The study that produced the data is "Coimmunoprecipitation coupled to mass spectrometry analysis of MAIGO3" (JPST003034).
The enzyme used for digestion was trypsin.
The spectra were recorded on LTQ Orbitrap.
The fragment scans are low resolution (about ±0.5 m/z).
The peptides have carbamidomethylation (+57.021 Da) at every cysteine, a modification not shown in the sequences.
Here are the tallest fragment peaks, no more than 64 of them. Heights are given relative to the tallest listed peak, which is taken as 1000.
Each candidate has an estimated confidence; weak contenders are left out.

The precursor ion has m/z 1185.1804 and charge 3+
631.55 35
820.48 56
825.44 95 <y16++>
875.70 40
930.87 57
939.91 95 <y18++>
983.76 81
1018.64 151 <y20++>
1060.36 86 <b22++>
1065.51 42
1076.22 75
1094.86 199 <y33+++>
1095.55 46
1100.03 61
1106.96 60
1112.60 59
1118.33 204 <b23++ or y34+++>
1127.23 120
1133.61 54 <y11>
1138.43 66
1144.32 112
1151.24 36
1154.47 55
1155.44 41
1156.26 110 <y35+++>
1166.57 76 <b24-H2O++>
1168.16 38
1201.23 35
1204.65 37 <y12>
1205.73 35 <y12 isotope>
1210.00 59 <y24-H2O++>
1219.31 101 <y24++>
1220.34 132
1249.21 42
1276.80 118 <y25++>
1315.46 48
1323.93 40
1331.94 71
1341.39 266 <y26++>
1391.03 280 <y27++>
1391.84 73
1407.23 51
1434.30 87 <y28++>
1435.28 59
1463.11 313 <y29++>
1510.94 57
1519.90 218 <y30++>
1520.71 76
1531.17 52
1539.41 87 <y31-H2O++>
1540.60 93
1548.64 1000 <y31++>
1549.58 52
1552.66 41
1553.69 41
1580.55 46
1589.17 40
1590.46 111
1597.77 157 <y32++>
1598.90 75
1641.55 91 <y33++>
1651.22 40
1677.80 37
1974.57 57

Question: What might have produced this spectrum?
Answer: SNASVGNGSVEDANTDASEVSKDDAGPASEEEKSEA
Reliability: secure